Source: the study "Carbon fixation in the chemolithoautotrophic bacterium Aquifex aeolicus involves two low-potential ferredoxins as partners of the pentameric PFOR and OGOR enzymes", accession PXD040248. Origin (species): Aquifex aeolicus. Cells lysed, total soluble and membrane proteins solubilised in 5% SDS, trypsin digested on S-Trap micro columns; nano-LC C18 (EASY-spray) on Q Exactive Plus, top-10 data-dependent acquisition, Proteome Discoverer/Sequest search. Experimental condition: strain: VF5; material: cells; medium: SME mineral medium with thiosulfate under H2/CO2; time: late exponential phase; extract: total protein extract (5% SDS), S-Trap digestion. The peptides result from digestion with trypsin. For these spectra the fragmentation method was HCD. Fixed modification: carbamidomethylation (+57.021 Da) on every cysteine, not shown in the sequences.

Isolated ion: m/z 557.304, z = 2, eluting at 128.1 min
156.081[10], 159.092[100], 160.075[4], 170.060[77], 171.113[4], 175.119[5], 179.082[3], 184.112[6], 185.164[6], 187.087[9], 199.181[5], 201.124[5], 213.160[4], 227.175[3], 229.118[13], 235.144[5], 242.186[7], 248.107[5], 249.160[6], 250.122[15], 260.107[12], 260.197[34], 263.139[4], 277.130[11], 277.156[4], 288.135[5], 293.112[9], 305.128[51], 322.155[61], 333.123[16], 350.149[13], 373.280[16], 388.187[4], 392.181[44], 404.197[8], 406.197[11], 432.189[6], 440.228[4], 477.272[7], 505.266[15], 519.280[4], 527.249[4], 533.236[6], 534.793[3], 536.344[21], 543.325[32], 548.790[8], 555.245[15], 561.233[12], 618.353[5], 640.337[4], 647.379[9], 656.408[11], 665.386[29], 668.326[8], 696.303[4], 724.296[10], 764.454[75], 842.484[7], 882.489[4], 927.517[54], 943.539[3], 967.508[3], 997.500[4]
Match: WYVEYILK
Est. probability: 99%
Modified residues: none
Molecular formula: C57H80N10O13
Theoretical neutral mass: 1112.5906 Da
Explained intensity: 60%
Bonds covered: 6 of 7
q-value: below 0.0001
Protein's organism: Aquifex aeolicus
Measured neutral mass: 1112.593 Da
Residues whose order the peaks leave open: L7-K8
Matched peaks:
159.09 → imm. W
199.18 → internal IL-CO
201.12 → internal VE-CO
227.18 → internal IL
229.12 → internal VE
235.14 → internal YV-CO
242.19 → y2-H2O
249.16 → internal YI-CO
260.20 → y2
263.14 → internal YV
277.16 → internal YI
293.11 → internal EY
322.16 → a2
350.15 → b2
373.28 → y3
388.19 → internal EYI-H2O
392.18 → internal YVE
406.20 → internal EYI
505.27 → internal VEYI
519.28 → internal EYIL
536.34 → y4
548.79 → parent-NH3^2+
555.25 → internal YVEY
647.38 → y5-H2O
665.39 → y5
764.45 → y6
927.52 → y7